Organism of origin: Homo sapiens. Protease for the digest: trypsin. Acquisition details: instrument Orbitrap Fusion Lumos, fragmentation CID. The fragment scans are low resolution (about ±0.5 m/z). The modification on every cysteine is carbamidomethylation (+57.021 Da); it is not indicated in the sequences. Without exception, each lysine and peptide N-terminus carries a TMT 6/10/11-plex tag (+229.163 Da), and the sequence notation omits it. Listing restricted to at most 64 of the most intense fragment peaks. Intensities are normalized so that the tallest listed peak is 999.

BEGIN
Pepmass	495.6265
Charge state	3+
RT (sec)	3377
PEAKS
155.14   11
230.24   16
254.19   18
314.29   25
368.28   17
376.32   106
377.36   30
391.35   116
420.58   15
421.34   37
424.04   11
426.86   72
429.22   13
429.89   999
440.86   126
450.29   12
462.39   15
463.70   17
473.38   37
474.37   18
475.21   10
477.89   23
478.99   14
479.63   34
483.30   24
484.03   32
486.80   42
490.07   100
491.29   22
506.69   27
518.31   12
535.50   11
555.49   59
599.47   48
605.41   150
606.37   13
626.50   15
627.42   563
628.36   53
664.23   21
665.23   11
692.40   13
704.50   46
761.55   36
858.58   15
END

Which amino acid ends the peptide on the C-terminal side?
Lysine, written K.

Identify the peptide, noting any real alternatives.
FIHPGVNDK
Posterior probability: 99%

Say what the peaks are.
429.89 (y6 2+), 627.42 (b3), 605.41 (y3), 440.86 (b6 2+), 391.35 (b5 2+), 376.32 (y1), 628.36 (b3 13C), 599.47 (a3), 704.50 (y4), 761.55 (y5), 314.29 (b3 2+), 606.37 (y3 13C)

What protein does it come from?
Zinc finger CCCH domain-containing protein 18 (ZC3H18, Q86VM9), residues 240 to 248.

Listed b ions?
b3, b5 and b6.

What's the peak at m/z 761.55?
m/z 761.55 is due to y5, that is, the last 5 residues (GVNDK), charge 1+.